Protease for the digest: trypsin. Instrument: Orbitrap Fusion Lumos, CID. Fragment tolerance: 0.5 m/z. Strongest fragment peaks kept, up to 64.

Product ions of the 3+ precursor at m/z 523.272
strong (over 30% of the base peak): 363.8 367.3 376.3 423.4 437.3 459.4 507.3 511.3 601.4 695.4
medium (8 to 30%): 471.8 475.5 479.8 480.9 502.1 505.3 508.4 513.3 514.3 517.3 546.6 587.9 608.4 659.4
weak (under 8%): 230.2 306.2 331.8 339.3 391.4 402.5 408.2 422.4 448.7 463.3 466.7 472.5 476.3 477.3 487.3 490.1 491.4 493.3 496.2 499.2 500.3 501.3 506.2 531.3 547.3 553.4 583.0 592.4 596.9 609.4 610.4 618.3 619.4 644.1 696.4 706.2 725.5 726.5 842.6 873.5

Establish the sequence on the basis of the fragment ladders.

The precursor's neutral mass is 1566.794 Da, given m/z 523.272 and charge 3+.

y series, C-terminal end first, starting from the mass of water plus a proton (19.018):
y1 376.3: +357.3 = K(+229.16)
y2 507.3: +131.0 = M
y3 608.4: +101.1 = T
y4 695.4: +87.0 = S
y5 842.6: +147.2 = F
Whole peptide (MH+) minus the last y ion: 725.2 = a gap, left open

b series, N-terminal end first, starting from the mass of a proton (1.007):
b1 367.3: +366.3 = H with the terminal +229.16
b? 873.5: +506.2 = a gap, left open

Joining the ladders at b 367.3 and y 842.6: 358.9 = a gap, left open

Together the steps give (tmt)-H[gap 358.9]FSTMK(tmt), with each open stretch written as its mass.

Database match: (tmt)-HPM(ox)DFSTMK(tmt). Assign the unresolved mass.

PM(ox)D weighs 359.115, for the gap of 358.9.
Total: 1566.794 Da calculated, 1566.794 Da from the precursor.

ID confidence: firm, 99%
Annotation: 437.3 [b5^2], 601.4 [y8^2], 507.3 [y2], 376.3 [y1], 367.3 [b1], 695.4 [y4], 363.8 [b4^2], 608.4 [y3], 480.9 [b6^2], 471.8 [b6-18^2], 517.3 [precursor-18^3], 508.4 [y2+i], 587.9 [b8-18^2], 596.9 [b8^2], 873.5 [b5], 531.3 [b7^2], 842.6 [y5], 609.4 [y3+i], 696.4 [y4+i]